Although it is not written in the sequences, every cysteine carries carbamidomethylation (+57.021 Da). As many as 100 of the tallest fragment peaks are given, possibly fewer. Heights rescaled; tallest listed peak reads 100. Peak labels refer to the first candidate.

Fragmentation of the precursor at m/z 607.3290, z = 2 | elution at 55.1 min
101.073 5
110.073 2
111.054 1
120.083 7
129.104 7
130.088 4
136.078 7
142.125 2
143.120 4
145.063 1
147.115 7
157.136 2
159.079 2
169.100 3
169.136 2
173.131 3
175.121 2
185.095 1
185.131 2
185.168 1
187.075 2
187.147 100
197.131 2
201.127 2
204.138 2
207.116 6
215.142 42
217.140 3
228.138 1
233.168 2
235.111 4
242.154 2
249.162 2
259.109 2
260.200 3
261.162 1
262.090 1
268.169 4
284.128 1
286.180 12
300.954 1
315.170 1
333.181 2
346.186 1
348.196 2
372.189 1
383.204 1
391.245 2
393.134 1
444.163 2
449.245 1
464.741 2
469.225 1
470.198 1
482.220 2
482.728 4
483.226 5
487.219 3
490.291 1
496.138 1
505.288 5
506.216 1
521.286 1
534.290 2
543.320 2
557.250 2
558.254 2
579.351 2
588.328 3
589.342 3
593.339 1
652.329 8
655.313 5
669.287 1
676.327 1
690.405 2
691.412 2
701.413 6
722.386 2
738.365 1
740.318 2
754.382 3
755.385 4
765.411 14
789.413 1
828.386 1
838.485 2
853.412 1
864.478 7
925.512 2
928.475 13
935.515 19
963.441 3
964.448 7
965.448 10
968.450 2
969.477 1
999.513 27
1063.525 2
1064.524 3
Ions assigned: 147.115 [y1 +K] | 260.200 [y2 +L] | 391.245 [y3 +M] | 505.288 [y4 +N] | 652.329 [y5 +M[Oxidation]] | 765.411 [y6 +L] | 928.475 [y7 +Y] | 464.741 [y7++] | 999.513 [y8 +A] | 215.142 [b2 +TL] | 286.180 [b3 +A] | 449.245 [b4 +Y] | 129.104 [y1-H2O] | 130.088 [y1-NH3] | 588.328 [y5-CH4SO] | 701.413 [y6-CH4SO] | 864.478 [y7-CH4SO] | 935.515 [y8-CH4SO] | 197.131 [b2-H2O] | 268.169 [b3-H2O] | 187.147 [a2] | 157.136 [internal LA-CO] | 185.131 [internal LA] | 207.116 [internal AY-CO] | 235.111 [internal AY] | 262.090 [internal M[Oxidation]N] | 348.196 [internal LAY] | 393.134 [internal M[Oxidation]NM] | 506.216 [internal LM[Oxidation]NM] | 136.078 [imm. Y]
Best match: TLAYLM[Oxidation]NMLK (confident)
Modified residues: oxidation on M6 | Molecular formula: C54H92N12O15S2 | Matched intensity: 66% | Backbone bonds with an ion: 8 of 9 | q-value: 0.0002 | Source protein: Hypoxanthine phosphoribosyltransferase (hpt, A0A1D2L0M0) | Residues: 106-115 | Precursor neutral mass: 1212.643 Da | Residues whose order the peaks leave open: T1-L2

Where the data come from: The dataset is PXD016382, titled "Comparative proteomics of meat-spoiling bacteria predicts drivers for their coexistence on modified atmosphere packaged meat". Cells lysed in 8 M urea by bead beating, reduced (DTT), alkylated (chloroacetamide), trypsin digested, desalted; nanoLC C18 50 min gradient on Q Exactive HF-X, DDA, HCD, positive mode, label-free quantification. Experimental condition: material: bacterial cells; medium: meat simulation medium; time: exponential growth phase. Cleaved with trypsin. Peptides were fragmented with HCD and the spectra were recorded on Q Exactive HF-X.